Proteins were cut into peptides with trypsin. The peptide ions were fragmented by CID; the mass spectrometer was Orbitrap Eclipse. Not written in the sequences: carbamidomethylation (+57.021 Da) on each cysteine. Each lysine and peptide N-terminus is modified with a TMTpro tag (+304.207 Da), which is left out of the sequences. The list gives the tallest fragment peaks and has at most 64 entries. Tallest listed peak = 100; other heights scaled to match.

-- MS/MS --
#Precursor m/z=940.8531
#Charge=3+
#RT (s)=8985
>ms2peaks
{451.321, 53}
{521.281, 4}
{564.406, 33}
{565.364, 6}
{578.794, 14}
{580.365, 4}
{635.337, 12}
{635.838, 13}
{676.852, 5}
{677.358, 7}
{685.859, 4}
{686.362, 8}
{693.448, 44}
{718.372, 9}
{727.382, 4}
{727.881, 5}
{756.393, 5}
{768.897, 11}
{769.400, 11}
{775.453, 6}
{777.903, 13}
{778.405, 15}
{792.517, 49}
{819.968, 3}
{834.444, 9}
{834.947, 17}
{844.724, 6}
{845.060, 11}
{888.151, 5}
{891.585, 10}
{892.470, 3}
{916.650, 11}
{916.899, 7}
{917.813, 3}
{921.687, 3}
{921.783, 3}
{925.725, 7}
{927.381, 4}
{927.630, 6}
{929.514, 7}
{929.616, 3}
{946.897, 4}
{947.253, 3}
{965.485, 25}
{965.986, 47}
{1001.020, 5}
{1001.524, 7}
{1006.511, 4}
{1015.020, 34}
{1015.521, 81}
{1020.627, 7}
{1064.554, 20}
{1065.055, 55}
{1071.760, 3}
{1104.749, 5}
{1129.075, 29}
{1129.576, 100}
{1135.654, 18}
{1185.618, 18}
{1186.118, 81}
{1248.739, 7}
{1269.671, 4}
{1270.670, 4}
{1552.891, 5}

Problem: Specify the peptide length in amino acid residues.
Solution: The peptide has 19 residues.

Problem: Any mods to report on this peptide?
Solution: No, nothing to report.

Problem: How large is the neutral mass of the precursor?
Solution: The neutral mass is 2819.537 Da, from (m/z − 1.00728) × 3.

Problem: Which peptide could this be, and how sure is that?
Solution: VIEEEHDITTTLDEVVELK
Probability: 0.99

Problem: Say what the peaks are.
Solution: {"451.321": "y1", "564.406": "y2", "693.448": "y3", "792.517": "y4", "891.585": "y5", "1020.627": "y6", "1135.654": "y7", "1248.739": "y8", "775.453": "b4", "521.281": "b6²⁺", "578.794": "b7²⁺", "1269.671": "b8", "635.337": "b8²⁺", "685.859": "b9²⁺", "965.485": "b14²⁺", "1015.020": "b15²⁺", "1064.554": "b16²⁺", "1129.075": "b17²⁺", "1185.618": "b18²⁺", "676.852": "b9-H2O²⁺", "727.382": "b10-H2O²⁺", "777.903": "b11-H2O²⁺", "834.444": "b12-H2O²⁺", "635.838": "b8²⁺+i", "677.358": "b9-H2O²⁺+i", "727.881": "b10-H2O²⁺+i", "778.405": "b11-H2O²⁺+i", "834.947": "b12-H2O²⁺+i", "965.986": "b14²⁺+i", "1015.521": "b15²⁺+i", "1270.670": "b8+i"}

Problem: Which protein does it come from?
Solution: Circumsporozoite protein (PF3D7_0220000, O96275), residues 1057 to 1075.

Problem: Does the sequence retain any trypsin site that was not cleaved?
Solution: No site was missed.

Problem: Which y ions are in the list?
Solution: y1, y2, y3, y4, y5, y6, y7 and y8.

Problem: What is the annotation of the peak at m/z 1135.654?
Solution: m/z 1135.654: y7, the last 7 residues (DEVVELK), charge 1+.